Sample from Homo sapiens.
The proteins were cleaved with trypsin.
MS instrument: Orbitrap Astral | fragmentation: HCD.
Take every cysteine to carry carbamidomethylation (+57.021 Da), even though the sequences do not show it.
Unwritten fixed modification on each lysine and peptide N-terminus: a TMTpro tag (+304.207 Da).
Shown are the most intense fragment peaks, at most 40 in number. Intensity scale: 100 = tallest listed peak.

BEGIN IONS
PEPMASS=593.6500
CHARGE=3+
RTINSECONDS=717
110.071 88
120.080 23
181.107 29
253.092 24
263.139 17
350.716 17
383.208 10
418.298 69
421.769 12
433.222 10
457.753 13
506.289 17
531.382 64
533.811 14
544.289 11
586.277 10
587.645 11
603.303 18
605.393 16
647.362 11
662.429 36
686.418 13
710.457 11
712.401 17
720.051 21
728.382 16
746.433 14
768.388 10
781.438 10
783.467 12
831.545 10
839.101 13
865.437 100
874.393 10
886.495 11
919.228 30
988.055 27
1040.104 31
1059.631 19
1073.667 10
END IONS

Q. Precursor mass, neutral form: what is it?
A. The neutral mass is 1777.928 Da, from (m/z − 1.00728) × 3.

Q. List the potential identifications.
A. IIMHDPFAMRPF, 0.99

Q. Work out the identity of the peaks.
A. 110.071 H immonium, 120.080 F immonium, 253.092 internal HD, 263.139 y2, 418.298 b1, 433.222 y7^2+, 457.753 b5^2+, 506.289 b6^2+, 531.382 b2, 587.645 parent-H2O^3+, 603.303 internal PFAMR, 662.429 b3, 768.388 y6, 865.437 y7

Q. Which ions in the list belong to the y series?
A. y2, y6 and y7.

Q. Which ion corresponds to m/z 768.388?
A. The ion y6 accounts for m/z 768.388: the last 6 residues (FAMRPF), charge 1+.

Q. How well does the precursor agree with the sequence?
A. The calculated m/z equals 593.6517; accordingly, the error equals -2.8 ppm.